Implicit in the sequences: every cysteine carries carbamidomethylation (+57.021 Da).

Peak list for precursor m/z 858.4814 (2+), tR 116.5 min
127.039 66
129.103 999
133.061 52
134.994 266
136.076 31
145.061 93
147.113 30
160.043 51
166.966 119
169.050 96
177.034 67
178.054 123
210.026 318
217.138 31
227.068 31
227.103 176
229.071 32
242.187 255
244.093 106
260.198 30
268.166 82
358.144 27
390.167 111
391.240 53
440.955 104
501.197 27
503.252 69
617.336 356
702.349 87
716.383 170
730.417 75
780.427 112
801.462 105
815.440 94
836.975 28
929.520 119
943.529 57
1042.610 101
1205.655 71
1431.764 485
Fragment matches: a1 = 129.103 | imm(Y) = 136.076 | y1 = 147.113 | int PE = 227.103 | y2-H2O = 242.187 | y2 = 260.198 | b2-NH3 = 268.166 | int PEM = 358.144 | int PEY = 390.167 | y3 = 391.240 | y4-NH3 = 503.252 | y5 = 617.336 | int PEYLQA = 702.349 | y12++ = 716.383 | y6 = 730.417 | y13++ = 780.427 | y7 = 801.462 | y8 = 929.520 | y9 = 1042.610 | y10 = 1205.655 | y12 = 1431.764
Possible sequences:
1. (+43.01)-LKPEYLQALPEMLK | 99%
Modifications: carbamylation on the N-terminus; Elemental formula: C79H130N18O22S; Theoretical neutral mass: 1714.9328 Da; Intensity explained: 67%; Protein: Glutathione S-transferase Mu 2 (GSTM2, P28161); Protein positions: 123-136; Precursor neutral mass: 1714.948 Da

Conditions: Organism: Homo sapiens. Sample details: strain: HEK293; material: cells; method: affinity purification LC-MS/MS, Q Exactive; treatment: Nematostella GW182 full-length bait. Protease used: trypsin. Precursor fragmentation: HCD.